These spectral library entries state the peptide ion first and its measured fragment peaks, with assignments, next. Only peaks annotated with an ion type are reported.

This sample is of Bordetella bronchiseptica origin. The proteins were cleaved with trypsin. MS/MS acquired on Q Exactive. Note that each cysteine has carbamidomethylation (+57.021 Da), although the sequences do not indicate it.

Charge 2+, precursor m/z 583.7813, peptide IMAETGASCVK
102.055=13.4 "Imm-E"
104.054=17.8 "Imm-M"
129.103=93.6 "y1-H2O"
130.086=22.1 "y1-NH3"
147.113=27.4 "y1"
217.137=100.0 "a2"
245.132=34.3 "b2"
406.211=11.1 "y3"
493.247=16.7 "y4"
621.302=19.2 "y6"
722.350=32.8 "y7"
851.392=14.9 "y8"
922.432=56.3 "y9"
Confidence in the match: 0.99

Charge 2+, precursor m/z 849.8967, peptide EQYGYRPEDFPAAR
101.071=5.9 "Imm-Q"
102.055=11.3 "a1"
112.087=9.2 "Imm-R-NH3"
120.081=15.6 "Imm-F"
136.076=30.4 "Imm-Y"
158.093=9.5 "y1-NH3"
169.098=6.9 "int PA"
175.119=63.9 "y1"
221.091=7.9 "int YG"
229.130=9.4 "y2-NH3"
240.098=10.8 "b2-H2O"
258.109=20.2 "b2"
397.219=11.1 "y4-NH3"
403.162=8.5 "b3-H2O"
414.244=14.1 "y4"
561.315=100.0 "y5"
676.341=8.9 "y6"
797.359=7.4 "b6"
840.893=10.3 "prec-H2O^2"
841.388=19.2 "prec-NH3^2"
902.435=23.5 "y8"
1023.460=6.4 "b8"
1120.467=8.1 "b9-H2O"
1138.480=62.9 "b9"
1261.597=6.8 "y11-NH3"
1285.562=6.8 "b10"
Confidence in the match: 0.99

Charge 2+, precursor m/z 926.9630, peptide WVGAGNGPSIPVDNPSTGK
101.072=16.9 "int GA-CO"
129.066=13.6 "int GA"
129.103=28.5 "y1-H2O"
147.113=11.8 "y1"
159.092=22.4 "Imm-W"
204.134=9.6 "y2"
212.103=7.5 "int NP"
258.160=37.3 "a2"
286.157=13.0 "b2"
305.183=8.8 "y3"
343.176=14.7 "b3"
426.198=8.4 "int PVDN"
489.267=39.0 "y5"
568.258=7.6 "b6-NH3"
603.313=21.0 "y6"
718.341=12.4 "y7"
897.426=6.6 "y9-NH3"
914.458=100.0 "y9"
1211.626=13.0 "y12"
1268.646=8.5 "y13"
1439.702=6.6 "y15"
Confidence in the match: 0.99